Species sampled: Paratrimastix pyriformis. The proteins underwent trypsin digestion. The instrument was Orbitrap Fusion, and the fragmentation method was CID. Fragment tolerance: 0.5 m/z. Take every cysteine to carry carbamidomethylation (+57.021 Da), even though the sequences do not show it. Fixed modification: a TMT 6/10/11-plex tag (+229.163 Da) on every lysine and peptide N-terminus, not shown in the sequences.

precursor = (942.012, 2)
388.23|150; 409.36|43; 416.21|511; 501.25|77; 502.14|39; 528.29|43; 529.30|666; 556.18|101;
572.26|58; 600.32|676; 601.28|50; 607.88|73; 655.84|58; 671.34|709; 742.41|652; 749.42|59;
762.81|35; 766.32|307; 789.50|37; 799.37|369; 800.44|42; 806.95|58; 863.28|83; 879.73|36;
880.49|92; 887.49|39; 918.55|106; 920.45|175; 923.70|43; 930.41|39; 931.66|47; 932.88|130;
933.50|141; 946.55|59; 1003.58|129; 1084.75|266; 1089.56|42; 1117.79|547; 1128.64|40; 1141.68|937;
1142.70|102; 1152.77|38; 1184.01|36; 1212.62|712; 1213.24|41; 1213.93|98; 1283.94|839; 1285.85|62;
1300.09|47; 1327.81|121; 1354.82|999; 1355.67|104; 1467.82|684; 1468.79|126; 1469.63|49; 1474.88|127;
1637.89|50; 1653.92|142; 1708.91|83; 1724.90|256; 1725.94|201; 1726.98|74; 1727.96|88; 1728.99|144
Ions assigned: {"y3": 409.36, "y4": 556.18, "y6": 766.32, "y7": 880.49, "y9": 1084.75, "y10": 1141.68, "y11": 1212.62, "y12": 1283.94, "y13": 1354.82, "y14": 1467.82, "b1": 416.21, "b2": 529.30, "b3": 600.32, "b4": 671.34, "b5": 742.41, "b6": 799.37, "b7": 946.55, "b8": 1003.58, "b9": 1117.79, "b11": 1327.81, "b12": 1474.88, "b13": 1637.89, "b14": 1708.91, "y6-NH3": 749.42, "y8-NH3": 920.45, "a1": 388.23, "a2": 501.25, "a3": 572.26, "a7": 918.55, "a9": 1089.56, "precursor-H2O^2": 932.88, "b3+i": 601.28, "b6+i": 800.44, "y10+i": 1142.70, "y13+i": 1355.67, "y14+i": 1468.79}
Rank 1: WLAAAGFGNPIFYAR (confident, 99%)
PTMs: only the fixed ones
Explained intensity: 84%
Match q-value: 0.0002
From protein: Uncharacterized protein (PAPYR_3698, A0ABQ8UQI1)
Position in protein: 374-388
Organism: Paratrimastix pyriformis